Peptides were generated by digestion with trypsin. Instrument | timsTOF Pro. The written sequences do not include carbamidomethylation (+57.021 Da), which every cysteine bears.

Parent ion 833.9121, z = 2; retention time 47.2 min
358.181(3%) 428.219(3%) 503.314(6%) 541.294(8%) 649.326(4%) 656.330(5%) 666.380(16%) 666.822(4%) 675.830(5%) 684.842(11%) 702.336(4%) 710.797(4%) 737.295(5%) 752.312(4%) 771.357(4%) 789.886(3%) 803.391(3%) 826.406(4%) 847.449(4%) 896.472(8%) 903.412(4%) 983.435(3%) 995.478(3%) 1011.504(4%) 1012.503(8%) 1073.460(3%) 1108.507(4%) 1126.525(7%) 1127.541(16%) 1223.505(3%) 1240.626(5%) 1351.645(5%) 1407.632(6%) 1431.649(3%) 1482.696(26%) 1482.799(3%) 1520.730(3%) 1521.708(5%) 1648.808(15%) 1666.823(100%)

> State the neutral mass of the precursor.
1665.810 Da [(m/z − 1.00728) × 2].

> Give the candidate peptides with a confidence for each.
1. ALDQLDDTEYKDLK, probability 99%

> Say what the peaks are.
503.31,y4
666.38,y5
896.47,y7
1011.50,y8
1126.53,y9
1482.70,y12
428.22,b4
541.29,b5
656.33,b6
771.36,b7
1407.63,b12
1520.73,b13
1108.51,y9-H2O
675.83,y11-NH3(2+)
789.89,y13-NH3(2+)
983.44,b9-H2O
1666.82,precursor